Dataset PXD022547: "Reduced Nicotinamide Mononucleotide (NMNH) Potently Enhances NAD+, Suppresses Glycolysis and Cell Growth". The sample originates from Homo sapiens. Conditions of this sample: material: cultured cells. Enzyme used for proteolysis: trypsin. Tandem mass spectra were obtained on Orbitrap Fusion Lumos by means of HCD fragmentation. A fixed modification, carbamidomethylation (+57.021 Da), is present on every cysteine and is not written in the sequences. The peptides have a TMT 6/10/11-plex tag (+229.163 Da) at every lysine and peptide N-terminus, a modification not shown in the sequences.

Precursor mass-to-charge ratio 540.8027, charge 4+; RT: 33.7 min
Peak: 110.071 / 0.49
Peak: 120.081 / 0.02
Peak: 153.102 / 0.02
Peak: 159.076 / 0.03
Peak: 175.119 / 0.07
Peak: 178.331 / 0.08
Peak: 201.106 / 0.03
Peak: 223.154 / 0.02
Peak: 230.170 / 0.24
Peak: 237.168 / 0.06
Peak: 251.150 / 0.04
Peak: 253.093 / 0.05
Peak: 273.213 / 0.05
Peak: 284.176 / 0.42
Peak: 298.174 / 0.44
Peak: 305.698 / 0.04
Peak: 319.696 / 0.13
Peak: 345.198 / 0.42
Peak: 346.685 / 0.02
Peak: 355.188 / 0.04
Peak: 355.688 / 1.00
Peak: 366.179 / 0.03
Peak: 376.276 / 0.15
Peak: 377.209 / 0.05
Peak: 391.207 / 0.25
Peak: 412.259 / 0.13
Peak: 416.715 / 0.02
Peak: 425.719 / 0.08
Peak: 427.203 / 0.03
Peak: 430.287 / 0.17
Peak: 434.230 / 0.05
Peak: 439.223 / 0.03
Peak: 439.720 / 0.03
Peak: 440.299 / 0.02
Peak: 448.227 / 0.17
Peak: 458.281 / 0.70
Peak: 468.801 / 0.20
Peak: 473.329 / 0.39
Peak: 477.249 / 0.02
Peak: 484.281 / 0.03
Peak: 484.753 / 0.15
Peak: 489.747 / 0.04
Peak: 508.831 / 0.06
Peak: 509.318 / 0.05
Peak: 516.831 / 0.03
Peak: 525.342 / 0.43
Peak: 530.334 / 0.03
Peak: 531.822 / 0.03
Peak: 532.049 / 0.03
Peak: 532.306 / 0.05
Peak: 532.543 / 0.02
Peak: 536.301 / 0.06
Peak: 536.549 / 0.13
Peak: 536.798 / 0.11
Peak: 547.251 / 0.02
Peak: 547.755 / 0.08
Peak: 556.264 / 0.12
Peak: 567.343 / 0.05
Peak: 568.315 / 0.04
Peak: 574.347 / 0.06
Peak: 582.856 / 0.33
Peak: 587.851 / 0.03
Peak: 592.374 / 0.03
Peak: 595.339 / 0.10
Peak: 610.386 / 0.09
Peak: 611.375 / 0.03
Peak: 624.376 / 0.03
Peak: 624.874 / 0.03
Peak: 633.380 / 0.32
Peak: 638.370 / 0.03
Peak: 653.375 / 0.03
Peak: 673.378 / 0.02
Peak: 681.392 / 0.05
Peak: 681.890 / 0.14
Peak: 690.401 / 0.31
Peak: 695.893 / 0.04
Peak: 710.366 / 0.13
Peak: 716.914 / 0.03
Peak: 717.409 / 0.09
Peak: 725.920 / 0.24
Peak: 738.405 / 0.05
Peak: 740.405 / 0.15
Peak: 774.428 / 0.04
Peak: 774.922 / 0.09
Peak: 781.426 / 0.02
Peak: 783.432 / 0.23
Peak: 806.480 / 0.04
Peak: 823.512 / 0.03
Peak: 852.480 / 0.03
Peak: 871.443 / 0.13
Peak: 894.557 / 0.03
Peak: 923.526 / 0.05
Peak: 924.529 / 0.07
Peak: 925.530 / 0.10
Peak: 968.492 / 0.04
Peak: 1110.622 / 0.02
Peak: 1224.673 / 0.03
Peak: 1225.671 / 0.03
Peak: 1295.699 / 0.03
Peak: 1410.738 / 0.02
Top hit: DLHDANTDLIGRHPK
ID confidence: 0.99
Modified residues: only the fixed ones; Calculated mass: 2159.1853 Da; Precursor mass error: -1.7 ppm; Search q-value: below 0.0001; Source protein: Monocarboxylate transporter 1 (SLC16A1, P53985); Location: 225-239; Neutral mass: 2159.182 Da; Order not shown by the fragments: G11-R12
Marked peaks: 376.276 -> y1, 473.329 -> y2, 237.168 -> y2^2, 610.386 -> y3, 305.698 -> y3^2, 823.512 -> y5, 412.259 -> y5^2, 468.801 -> y6^2, 525.342 -> y7^2, 582.856 -> y8^2, 633.380 -> y9^2, 690.401 -> y10^2, 725.920 -> y11^2, 484.281 -> y11^3, 783.432 -> y12^2, 568.315 -> y13^3, 345.198 -> b1, 458.281 -> b2, 595.339 -> b3, 298.174 -> b3^2, 710.366 -> b4, 355.688 -> b4^2, 391.207 -> b5^2, 448.227 -> b6^2, 556.264 -> b8^2, 592.374 -> y3-18, 806.480 -> y5-17, 516.831 -> y7-17^2, 574.347 -> y8-17^2, 624.376 -> y9-18^2, 681.392 -> y10-18^2, 681.890 -> y10-17^2, 716.914 -> y11-18^2, 717.409 -> y11-17^2, 774.428 -> y12-18^2, 774.922 -> y12-17^2, 346.685 -> b4-18^2, 439.223 -> b6-18^2, 489.747 -> b7-18^2, 547.755 -> b8-17^2, 430.287 -> a2, 567.343 -> a3, 536.301 -> precursor-18^4, 536.549 -> precursor-17^4, 223.154 -> internal-LH-28, 251.150 -> internal-LH, 253.093 -> internal-HD, 366.179 -> internal-LHD, 440.299 -> internal-LIGR, 110.071 -> imm. H, 230.170 -> whole tag, 536.798 -> precursor-17^4+i, 624.874 -> y9-18^2+i